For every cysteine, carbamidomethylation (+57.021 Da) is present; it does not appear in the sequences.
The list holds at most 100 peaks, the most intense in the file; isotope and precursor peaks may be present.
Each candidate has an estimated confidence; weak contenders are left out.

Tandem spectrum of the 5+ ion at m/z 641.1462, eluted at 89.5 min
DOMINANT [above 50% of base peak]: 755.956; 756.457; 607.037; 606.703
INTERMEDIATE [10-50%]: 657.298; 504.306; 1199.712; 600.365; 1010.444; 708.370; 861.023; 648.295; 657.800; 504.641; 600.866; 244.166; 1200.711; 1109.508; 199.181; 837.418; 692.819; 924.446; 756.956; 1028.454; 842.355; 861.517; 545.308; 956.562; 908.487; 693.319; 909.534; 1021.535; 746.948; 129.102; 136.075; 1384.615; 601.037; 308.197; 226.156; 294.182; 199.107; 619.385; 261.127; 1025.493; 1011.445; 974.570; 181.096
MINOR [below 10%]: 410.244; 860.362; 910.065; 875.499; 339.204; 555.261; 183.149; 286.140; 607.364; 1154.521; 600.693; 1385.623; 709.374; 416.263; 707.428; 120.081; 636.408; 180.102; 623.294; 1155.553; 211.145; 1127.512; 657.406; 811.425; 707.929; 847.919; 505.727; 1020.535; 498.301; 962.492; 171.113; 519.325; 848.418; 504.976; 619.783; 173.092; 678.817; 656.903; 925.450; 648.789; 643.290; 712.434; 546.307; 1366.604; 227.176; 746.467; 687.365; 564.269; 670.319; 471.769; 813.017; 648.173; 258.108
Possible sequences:
1) EAEM(ox)VHFPAVEGAPPLPTIPKVEQVFKPK | 99%
Mods: oxidation on M4
Chemical formula: C149H233N35O41S
Calculated mass: 3200.6944 Da
Precursor mass error: +0.1 ppm
Explained intensity: 71%
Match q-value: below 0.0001
Protein: Alveolin domain containing intermediate filament IMC1 (ALV1, A0A125YFV7)
Position in protein: 295-323
Observed mass: 3200.695 Da
Labelled peaks: 120.081 -> Imm-F, 129.102 -> y(1)-H2O, 171.113 -> AV internal, 173.092 -> a(2), 181.096 -> PT-H2O internal, 183.149 -> PL-CO internal, 199.107 -> PT internal, 211.145 -> PL internal, 226.156 -> y(2)-H2O, 244.166 -> y(2), 258.108 -> EQ internal, 286.140 -> VEG internal, 308.197 -> PPL internal, 504.306 -> y(13) 3+, 504.641 -> y(13) 3+ 13C, 504.976 -> y(13) 3+ 13C2, 505.727 -> b(9)-H2O 2+, 519.325 -> y(4), 555.261 -> b(10)-H2O 2+, 564.269 -> b(10) 2+, 600.365 -> y(10) 2+, 600.866 -> y(10) 2+ 13C, 606.703 -> y(16) 3+, 607.037 -> y(16) 3+ 13C, 619.385 -> PPLPTI internal, 619.783 -> b(11)-H2O 2+, 636.408 -> PTIPKV internal, 648.295 -> b(12)-H2O 2+, 656.903 -> y(11) 2+, 657.298 -> b(12) 2+, 657.406 -> y(11) 2+ 13C, 657.800 -> b(12) 2+ 13C, 692.819 -> b(13) 2+, 693.319 -> b(13) 2+ 13C, 707.428 -> y(12) 2+, 707.929 -> y(12) 2+ 13C, 746.467 -> y(6), 746.948 -> y(13)-H2O 2+, 755.956 -> y(13) 2+, 756.457 -> y(13) 2+ 13C, 756.956 -> y(13) 2+ 13C2, 842.355 -> b(7)-H2O, 860.362 -> b(7), 861.023 -> y(15) 2+, 875.499 -> y(7), 956.562 -> y(8)-H2O, 974.570 -> y(8), 1010.444 -> b(9)-H2O, 1011.445 -> b(9)-H2O 13C, 1028.454 -> b(9), 1109.508 -> b(10)-H2O, 1127.512 -> b(10), 1199.712 -> y(10), 1200.711 -> y(10) 13C, 1366.604 -> b(13)-H2O, 1384.615 -> b(13), 1385.623 -> b(13) 13C

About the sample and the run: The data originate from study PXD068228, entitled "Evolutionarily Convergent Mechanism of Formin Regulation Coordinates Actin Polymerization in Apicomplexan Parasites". Origin (species): Toxoplasma gondii ME49. Sample details: strain: ME49; extract: in-gel tryptic digest. Proteolysis: trypsin. Note that the instrument was Orbitrap Eclipse.